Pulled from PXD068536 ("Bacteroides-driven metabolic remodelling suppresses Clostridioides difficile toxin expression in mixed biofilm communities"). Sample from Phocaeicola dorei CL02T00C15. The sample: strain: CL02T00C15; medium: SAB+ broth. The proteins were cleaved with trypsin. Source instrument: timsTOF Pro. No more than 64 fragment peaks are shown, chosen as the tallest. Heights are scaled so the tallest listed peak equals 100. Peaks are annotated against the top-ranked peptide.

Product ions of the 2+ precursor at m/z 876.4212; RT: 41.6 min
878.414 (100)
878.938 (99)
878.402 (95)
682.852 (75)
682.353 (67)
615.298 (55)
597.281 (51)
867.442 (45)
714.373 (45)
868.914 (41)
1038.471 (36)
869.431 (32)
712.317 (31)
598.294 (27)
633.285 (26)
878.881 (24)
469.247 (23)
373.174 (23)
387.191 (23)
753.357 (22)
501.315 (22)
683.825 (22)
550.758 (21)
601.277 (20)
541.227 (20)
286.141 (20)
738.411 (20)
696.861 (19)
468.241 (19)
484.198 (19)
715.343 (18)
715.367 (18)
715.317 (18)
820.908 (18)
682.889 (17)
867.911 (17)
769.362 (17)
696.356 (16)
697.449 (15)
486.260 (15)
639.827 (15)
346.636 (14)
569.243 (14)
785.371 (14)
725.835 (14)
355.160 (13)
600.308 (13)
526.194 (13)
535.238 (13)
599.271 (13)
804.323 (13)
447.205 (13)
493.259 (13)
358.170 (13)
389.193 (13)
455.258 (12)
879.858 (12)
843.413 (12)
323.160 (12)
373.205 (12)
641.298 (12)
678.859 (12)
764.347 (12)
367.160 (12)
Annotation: y5 = 633.285; y8 +YIE = 1038.471; b3 +IGD = 286.141; b4 +T = 387.191; b5 +V = 486.260; b6 +E = 615.298; b7 +V = 714.373; y3-H2O = 373.174; b5-H2O = 468.241; b6-H2O = 597.281; b7-H2O = 696.356; p-NH3^2 = 867.911
Proposed sequence: IGDTVEVYIENQEDK
Confidence: 90%
Alternatives: nothing close
Formula: C75H118N18O30
Precursor error: +1.0 ppm
Bonds covered: 6 of 14
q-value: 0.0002
Measured neutral mass: 1750.828 Da
Residues the ladder does not order: I1-D3, Y8-E10, N11-K15